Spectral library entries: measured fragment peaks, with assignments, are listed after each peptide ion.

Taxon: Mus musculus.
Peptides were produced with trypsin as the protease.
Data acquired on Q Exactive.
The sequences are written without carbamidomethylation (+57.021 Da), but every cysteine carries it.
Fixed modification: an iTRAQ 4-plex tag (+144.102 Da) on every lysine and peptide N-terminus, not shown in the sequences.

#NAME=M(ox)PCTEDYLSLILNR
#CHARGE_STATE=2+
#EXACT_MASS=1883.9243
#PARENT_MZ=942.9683
# ProductMz  Int.  annotation
104.111  71
125.043  142
127.047  88
128.050  98
136.076  147  Y immonium
145.108  584  cleaved tag
145.113  210
158.092  93  y1-NH3
175.119  527  y1
200.151  264
201.123  57  int. LS
228.146  131
230.095  158  int. PC-CO
258.090  247  int. PC
264.149  103  a1
268.129  58
272.135  212  y2-NH3
289.161  122  y2
292.144  601  b1
296.196  67  int. LSL-H2O
314.207  86  int. LSL
341.127  66  int. PCT-H2O
346.176  60  int. YLS-H2O
359.138  105  int. PCT
364.186  66  int. YLS
385.219  108  y3-NH3
402.245  195  y3
422.153  163
457.235  80
459.259  67
461.204  58
485.231  65  b3-CH4SO
488.180  136  int. PCTE
506.156  75  int. CTED
515.330  162  y4
521.224  59  int. EDYL
557.202  66
585.196  72
603.207  328  int. PCTED
628.414  125  y5
715.447  263  y6
732.440  285
738.275  73
766.273  110  int. PCTEDY
828.530  223  y7
830.346  197  b6-CH4SO
894.344  104  b6
910.971  91  precursor-CH4SO++
911.473  115  precursor-CH4SO++ isotope
948.375  72
966.393  58
974.576  59
991.593  1000  y8
993.413  88  b7-CH4SO
1106.619  248  y9
1175.522  60
1235.662  176  y10
1336.710  225  y11
1496.744  100  y12
1502.778  55
1575.782  57  y13-H2O
1576.773  79  y13-NH3
1593.793  563  y13
1676.830  268
Probability: 0.99

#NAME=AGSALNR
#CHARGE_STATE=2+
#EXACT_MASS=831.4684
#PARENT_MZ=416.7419
# ProductMz  Int.  annotation
110.072  24
112.088  58  R-NH3 immonium
130.098  22
145.109  252  cleaved tag
157.073  49
157.109  23  y1-H2O
157.134  27  int. AL-CO
158.093  145  y1-NH3
175.120  562  y1
185.129  25  int. AL
188.152  197  a1
195.077  19
196.073  21
198.088  142  int. GSA-H2O
212.104  39
213.088  25
216.099  79  int. GSA
216.147  109  b1
228.135  45  int. LN
229.131  22
238.083  52
241.130  29
254.126  25
255.110  127
259.141  30
269.125  136
272.136  270  y2-NH3
273.168  25  b2
284.161  18
287.136  107
289.163  62  y2
291.216  43
301.188  25
329.183  31  int. GSAL
332.206  50  a3
342.191  127  b3-H2O
354.215  18
355.199  25
360.201  169  b3
368.194  77
372.225  79
382.210  30
385.219  78  y3-NH3
400.220  44
402.248  46  y3
403.244  111  a4
407.738  27  precursor-H2O++
408.230  44  precursor-NH3++
413.228  246  b4-H2O
431.239  516  b4
439.232  21
456.258  26  y4-NH3
473.285  64  y4
516.329  56  a5
544.324  110  b5
560.318  59  y5
599.329  27  y6-H2O
600.313  43  y6-NH3
617.339  416  y6
658.367  49  b6
659.360  22
670.367  55
671.351  95
688.377  1000
Probability: 0.99

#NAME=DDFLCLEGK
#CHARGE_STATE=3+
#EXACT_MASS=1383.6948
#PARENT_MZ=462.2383
# ProductMz  Int.  annotation
102.055  48  E immonium
110.071  43
120.081  105  F immonium
133.043  350  C(cam) immonium
136.076  31
145.109  107  cleaved tag
147.065  16
149.045  63
155.117  16
163.118  30
169.060  18
175.119  36
183.112  18
188.151  26
215.139  44  int. LE-CO
228.183  30
229.100  29
230.138  20  y3-H2O++
240.088  37
243.133  21  int. LE
246.127  107  int. LC-CO
246.157  15
246.193  15
254.058  30
260.136  122  b1
274.122  25  int. LC
277.162  17
291.215  251  y1
300.100  50
303.178  50
315.213  26
324.986  18
331.174  33
341.017  340
346.233  36
347.234  43
348.236  925  y2
357.153  19  b2-H2O
359.028  318
359.204  27
373.159  37
375.163  792  b2
429.088  84
434.289  21
459.268  315  y3-H2O
476.276  23
477.279  457  y3
494.237  234  a3
504.220  15  b3-H2O
508.253  43
520.228  40
522.231  1000  b3
554.343  36
579.290  82
590.363  190  y4
607.321  147  a4
634.319  24
635.316  354  b4
652.341  39
692.370  16
704.337  278
750.393  37  y5
767.350  51  a5
795.347  56  b5
Probability: 0.99

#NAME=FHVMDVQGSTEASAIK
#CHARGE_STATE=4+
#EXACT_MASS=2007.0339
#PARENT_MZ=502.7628
# ProductMz  Int.  annotation
101.071  49  Q immonium
102.055  85  E immonium
110.071  47  H immonium
131.082  73  int. AS-CO
136.076  66
145.108  127  cleaved tag
153.066  64
157.134  44
159.077  54  int. AS
171.077  45
175.119  51
187.108  44
203.103  32  int. TE-CO
210.087  48
212.103  35
213.087  35  int. TE-H2O
228.098  32
231.098  62  int. TE
246.193  32
255.109  32
264.656  39  b3++
289.211  40
291.215  1000  y1
331.189  31
339.129  41
371.740  57
373.220  44
386.688  32
387.690  604  b5++
402.295  35
404.299  672  y2
423.227  130
429.237  254  b2
437.224  154  b6++
445.737  123
475.336  243  y3
483.201  31  int. HVMD
487.259  63
488.247  86
492.249  32  b7-H2O++
500.313  34  a3
517.384  66
521.252  38  b8-NH3++
528.305  250  b3
529.765  178  b8++
560.315  48
562.369  287  y4
564.275  88  b9-H2O++
573.879  34
601.334  35
605.794  66
614.799  41  b10-H2O++
615.395  46  y5-H2O
632.410  45
633.406  118  y5
659.346  81  b4
673.400  115
747.438  69
774.373  459  b5
859.480  260
860.500  114
873.442  203  b6
1001.500  60  b7
1058.522  42  b8
Probability: 0.99